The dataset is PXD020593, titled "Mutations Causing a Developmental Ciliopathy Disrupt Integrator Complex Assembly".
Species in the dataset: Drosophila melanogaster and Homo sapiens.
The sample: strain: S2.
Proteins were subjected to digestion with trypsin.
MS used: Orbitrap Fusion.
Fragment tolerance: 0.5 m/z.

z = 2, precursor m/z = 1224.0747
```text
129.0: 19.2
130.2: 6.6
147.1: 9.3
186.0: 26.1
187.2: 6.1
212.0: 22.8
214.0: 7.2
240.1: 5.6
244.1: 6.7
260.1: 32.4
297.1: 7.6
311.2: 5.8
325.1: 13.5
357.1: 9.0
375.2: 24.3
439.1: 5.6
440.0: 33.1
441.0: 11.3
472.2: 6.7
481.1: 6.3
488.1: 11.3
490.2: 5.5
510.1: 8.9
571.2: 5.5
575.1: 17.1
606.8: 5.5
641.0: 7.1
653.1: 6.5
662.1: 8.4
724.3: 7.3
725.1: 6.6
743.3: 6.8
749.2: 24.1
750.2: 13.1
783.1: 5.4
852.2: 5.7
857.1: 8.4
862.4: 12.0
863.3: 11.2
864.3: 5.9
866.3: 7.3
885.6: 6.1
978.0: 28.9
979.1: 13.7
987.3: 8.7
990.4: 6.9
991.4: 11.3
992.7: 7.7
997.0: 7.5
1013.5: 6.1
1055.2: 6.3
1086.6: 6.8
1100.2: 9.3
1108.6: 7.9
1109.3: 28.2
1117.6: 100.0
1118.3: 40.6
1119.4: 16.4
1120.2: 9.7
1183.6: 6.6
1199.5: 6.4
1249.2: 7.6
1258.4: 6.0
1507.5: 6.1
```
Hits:
#1 NVPNLDSNTDEEEQLSSSIDLK | 99%
Modified residues: none
Calculated mass: 2446.1347 Da
Cleavages seen: 13 of 21
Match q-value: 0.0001
From protein: Karyopherin alpha 3 (Kap-alpha3, O76522)
Position in protein: 47-68
Measured neutral mass: 2446.135 Da
Residues the ladder does not order: N1-V2, N4-D6, S7-E11
Identified fragments:
  129.0 y1-H2O
  147.1 y1
  186.0 a2
  214.0 b2
  260.1 y2
  311.2 b3
  357.1 y3-H2O
  375.2 y3
  488.1 y4
  510.1 a5
  575.1 y5
  653.1 b6
  662.1 y6
  749.2 y7
  750.2 y7 M+1
  862.4 y8
  990.4 y9
  1117.6 y20^2
  1199.5 b11